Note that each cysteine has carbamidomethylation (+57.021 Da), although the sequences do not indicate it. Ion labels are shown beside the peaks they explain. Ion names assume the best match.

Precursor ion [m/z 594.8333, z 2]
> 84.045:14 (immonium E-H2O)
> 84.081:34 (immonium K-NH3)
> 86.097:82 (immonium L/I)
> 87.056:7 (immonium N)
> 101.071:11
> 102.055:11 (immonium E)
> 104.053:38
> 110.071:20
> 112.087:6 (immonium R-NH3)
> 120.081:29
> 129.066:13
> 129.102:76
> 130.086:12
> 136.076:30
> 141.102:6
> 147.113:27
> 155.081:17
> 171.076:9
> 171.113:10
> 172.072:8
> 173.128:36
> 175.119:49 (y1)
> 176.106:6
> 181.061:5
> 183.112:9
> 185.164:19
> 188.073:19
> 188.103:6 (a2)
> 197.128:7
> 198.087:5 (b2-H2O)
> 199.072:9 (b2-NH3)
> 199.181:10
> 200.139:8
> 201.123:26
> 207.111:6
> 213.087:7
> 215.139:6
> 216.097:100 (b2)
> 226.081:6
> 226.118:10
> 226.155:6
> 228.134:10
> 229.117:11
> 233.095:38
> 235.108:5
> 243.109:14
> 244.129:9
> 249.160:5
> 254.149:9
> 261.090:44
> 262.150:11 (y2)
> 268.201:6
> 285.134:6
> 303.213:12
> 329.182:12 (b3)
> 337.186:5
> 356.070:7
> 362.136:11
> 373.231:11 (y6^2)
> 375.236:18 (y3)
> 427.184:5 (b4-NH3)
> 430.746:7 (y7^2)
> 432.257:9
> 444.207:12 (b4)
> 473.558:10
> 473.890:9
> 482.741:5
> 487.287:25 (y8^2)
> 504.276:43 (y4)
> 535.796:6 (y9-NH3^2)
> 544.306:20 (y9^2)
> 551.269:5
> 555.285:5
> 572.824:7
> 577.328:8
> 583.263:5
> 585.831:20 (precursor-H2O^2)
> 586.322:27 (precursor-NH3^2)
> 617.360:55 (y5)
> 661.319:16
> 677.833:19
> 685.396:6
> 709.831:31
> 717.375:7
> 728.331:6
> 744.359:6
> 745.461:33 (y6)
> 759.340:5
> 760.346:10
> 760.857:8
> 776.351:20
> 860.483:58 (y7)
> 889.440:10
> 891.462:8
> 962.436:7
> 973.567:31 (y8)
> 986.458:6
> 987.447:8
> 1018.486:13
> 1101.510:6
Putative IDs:
1. TNLDKIELSR 0.99
Modified residues: none; Theoretical neutral mass: 1187.6510 Da; Precursor error: +0.9 ppm; Explained intensity: 43%; Backbone bonds with an ion: 9 of 9; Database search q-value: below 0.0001; From protein: AAA+ ATPase domain-containing protein (A0A7M7G7F1); Taxon: Nasonia vitripennis; Observed mass: 1187.652 Da

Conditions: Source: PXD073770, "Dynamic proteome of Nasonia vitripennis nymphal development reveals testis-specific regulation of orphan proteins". Sample from Nasonia vitripennis. The peptides result from digestion with trypsin. The experiment used Q Exactive HF as its mass spectrometer.